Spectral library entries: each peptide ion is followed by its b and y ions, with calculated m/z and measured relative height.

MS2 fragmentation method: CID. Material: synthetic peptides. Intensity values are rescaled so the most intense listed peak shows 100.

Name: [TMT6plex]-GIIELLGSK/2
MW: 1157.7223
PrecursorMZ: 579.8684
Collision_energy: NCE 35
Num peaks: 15
234.14 13 y2
287.19 2 b1
291.17 30 y3
400.28 13 b2
404.25 25 y4
436.78 3 y8++
513.36 20 b3
517.33 36 y5
642.40 68 b4
755.49 100 b5
759.46 5 y7
868.57 69 b6
872.55 3 y8
925.59 34 b7
1012.62 29 b8

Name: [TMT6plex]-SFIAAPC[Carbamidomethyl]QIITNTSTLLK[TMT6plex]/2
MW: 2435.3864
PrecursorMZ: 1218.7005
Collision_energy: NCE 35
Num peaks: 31
376.28 7 y1
464.27 17 b2
489.36 6 y2
577.35 33 b3
602.44 5 y3
648.39 50 b4
703.49 4 y4
719.43 75 b5
790.52 7 y5
859.49 3 y13++
891.57 9 y6
895.01 1 y14++
976.51 3 b7
1005.61 10 y7
1104.57 11 b8
1106.66 22 y8
1219.75 1 y9
1330.74 15 b10
1332.83 8 y10
1431.79 4 b11
1460.89 4 y11
1545.83 4 b12
1620.92 4 y12
1646.88 3 b13
1717.97 100 y13
1733.91 1 b14
1789.01 25 y14
1834.96 2 b15
1860.05 20 y15
1948.04 4 b16
1973.13 3 y16

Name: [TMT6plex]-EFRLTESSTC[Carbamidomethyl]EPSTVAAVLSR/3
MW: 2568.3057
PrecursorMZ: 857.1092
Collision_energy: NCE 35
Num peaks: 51
331.69 2 b3++
358.23 2 y7++
359.21 5 b1
375.24 4 y3
438.76 1 b5++
474.30 5 y4
500.79 3 y10++
503.28 10 b6++
506.28 3 b2
545.34 8 y5
546.80 2 b7++
590.31 5 b8++
616.38 21 y6
640.84 7 b9++
645.33 4 y12++
662.38 2 b3
695.85 1 y13++
715.45 12 y7
720.85 26 b10++
739.37 9 y14++
775.47 3 b4
782.89 2 y15++
785.37 100 b11++
816.49 14 y8
833.90 16 b12++
847.41 3 y16++
876.51 3 b5
877.42 7 b13++
897.93 3 y17++
903.53 12 y9
927.94 10 b14++
954.47 2 y18++
977.47 12 b15++
1000.58 90 y10
1005.56 4 b6
1012.99 17 b16++
1032.52 1 y19++
1048.51 19 b17++
1092.59 2 b7
1098.05 13 b18++
1106.06 13 y20++
1129.62 10 y11
1154.59 3 b19++
1179.62 3 b8
1198.10 5 b20++
1280.67 3 b9
1289.65 6 y12
1390.70 2 y13
1477.73 1 y14
1564.76 3 y15
1569.74 8 b11

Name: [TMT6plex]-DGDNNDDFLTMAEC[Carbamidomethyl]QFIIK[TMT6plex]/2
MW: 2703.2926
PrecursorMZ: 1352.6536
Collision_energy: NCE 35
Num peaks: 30
402.22 2 b2
489.36 18 y2
517.25 41 b3
602.44 19 y3
631.29 6 b4
745.33 7 b5
749.51 12 y4
860.36 56 b6
877.57 9 y5
922.98 1 y13++
975.39 100 b7
1037.60 30 y6
1094.53 6 y16++
1122.45 27 b8
1166.64 24 y7
1180.56 3 y18++
1235.54 47 b9
1237.68 56 y8
1336.59 6 b10
1368.72 20 y9
1467.63 20 b11
1469.77 43 y10
1538.66 19 b12
1582.85 18 y11
1667.71 18 b13
1729.92 62 y12
1827.74 10 b14
1844.95 36 y13
1955.79 10 b15
1959.98 6 y14

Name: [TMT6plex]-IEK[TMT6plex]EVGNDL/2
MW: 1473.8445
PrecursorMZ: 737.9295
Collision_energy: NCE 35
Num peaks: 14
343.25 3 b1
472.30 5 b2
479.80 21 b4++
529.34 16 b5++
557.85 5 b6++
566.81 3 y8++
614.87 15 b7++
672.38 100 b8++
829.55 1 b3
958.60 3 b4
1003.56 5 y7
1057.67 2 b5
1114.69 3 b6
1132.60 6 y8